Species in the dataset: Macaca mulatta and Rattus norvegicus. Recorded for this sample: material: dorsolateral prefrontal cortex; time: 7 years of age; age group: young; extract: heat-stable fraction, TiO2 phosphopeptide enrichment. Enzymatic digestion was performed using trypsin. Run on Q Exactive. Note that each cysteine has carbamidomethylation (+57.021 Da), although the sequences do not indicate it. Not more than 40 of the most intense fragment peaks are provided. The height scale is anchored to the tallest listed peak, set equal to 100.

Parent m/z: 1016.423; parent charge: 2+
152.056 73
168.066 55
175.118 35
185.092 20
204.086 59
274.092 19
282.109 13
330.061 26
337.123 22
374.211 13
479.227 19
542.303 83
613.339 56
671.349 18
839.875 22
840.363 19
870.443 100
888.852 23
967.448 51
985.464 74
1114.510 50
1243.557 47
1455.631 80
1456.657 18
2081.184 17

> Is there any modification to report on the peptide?
Yes, it bears phosphorylation on S6.

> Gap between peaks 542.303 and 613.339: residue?
They sit 71.036 apart, and that matches alanine (A) (residue mass 71.037).

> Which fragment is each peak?
175.118 → y1
374.211 → y4
542.303 → y6
613.339 → y7
870.443 → y10
985.464 → y11
1114.510 → y12
1243.557 → y13
1455.631 → y15
888.852 → y18++
185.092 → b2
839.875 → y18-H3PO4++
479.227 → b6-H3PO4

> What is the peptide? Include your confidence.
{"SPAPGS[Phospho]PDEEDGAEAPAAGAR": "99%"}

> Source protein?
Synemin (SYNM, F7C3M5, Macaca mulatta), residues 1044 to 1064.

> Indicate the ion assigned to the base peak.
That's y10 at m/z 870.443, in other words the last 10 residues (GAEAPAAGAR), charge 1+.